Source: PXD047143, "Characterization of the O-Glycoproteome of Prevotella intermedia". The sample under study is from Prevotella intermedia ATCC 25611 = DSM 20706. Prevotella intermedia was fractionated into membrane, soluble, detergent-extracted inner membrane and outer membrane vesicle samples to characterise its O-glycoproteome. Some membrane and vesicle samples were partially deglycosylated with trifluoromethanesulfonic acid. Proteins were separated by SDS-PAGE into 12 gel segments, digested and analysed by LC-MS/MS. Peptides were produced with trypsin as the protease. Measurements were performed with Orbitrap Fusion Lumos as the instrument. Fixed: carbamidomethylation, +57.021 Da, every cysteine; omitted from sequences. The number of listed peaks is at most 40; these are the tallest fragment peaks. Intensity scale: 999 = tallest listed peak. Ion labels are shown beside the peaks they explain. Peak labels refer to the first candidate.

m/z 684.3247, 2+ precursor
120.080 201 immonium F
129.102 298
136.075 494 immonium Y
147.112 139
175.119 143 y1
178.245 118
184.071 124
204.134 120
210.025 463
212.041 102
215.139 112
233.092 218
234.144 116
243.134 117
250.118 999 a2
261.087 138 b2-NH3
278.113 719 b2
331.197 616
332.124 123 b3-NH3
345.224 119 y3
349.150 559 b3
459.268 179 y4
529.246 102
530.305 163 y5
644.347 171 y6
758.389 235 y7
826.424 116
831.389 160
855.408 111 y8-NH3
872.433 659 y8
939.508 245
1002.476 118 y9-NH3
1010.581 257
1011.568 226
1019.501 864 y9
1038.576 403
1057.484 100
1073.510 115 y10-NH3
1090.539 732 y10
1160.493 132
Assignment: NYAFNNNANGLR
Confidence: very high
Close rivals: none in contention
Precursor mass error: -2.2 ppm
Intensity explained: 61%
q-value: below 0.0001
Order not fixed by the main ion series: N1-Y2, G10-L11